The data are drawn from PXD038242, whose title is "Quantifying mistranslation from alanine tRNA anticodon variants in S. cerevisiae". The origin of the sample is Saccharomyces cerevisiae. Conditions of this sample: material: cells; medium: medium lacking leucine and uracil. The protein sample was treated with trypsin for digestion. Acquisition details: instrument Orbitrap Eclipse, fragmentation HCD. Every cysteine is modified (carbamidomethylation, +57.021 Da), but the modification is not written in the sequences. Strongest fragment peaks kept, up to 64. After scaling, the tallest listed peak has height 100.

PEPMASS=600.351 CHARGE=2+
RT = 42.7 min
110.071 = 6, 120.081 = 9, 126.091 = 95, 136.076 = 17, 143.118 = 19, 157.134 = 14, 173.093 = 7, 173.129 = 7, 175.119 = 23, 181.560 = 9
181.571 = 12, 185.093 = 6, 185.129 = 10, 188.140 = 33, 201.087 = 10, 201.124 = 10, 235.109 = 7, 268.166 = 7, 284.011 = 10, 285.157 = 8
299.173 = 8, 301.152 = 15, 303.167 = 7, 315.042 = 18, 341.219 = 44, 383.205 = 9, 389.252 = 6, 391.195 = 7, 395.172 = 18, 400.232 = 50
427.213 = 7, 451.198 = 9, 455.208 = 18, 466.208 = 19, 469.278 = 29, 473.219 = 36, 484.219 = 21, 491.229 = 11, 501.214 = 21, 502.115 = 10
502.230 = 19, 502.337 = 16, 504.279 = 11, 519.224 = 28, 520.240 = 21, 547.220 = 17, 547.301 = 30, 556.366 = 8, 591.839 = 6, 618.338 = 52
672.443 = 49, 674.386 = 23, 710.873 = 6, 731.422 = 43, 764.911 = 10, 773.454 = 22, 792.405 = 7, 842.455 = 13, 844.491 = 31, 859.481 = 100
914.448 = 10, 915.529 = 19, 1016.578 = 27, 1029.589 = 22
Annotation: y7 at 859.481, immonium K(ac)-NH3 at 126.091, y5 at 618.338, y3 at 400.232, b2 at 341.219, y6 at 731.422, y4 at 547.301, b3 at 469.278, y1 at 175.119, y8 at 1029.589, a1 at 143.118, y7-NH3 at 842.455, immonium F at 120.081, y3-NH3 at 383.205, precursor-NH3^2+ at 591.839
Candidate peptides: {"K(+42.01)K(+42.01)QIAFPQR": "90%"}
Chemical formula: C55H90N16O14; Explained intensity: 43%; Precursor neutral mass: 1198.687 Da; Residues whose order the peaks leave open: P7-Q8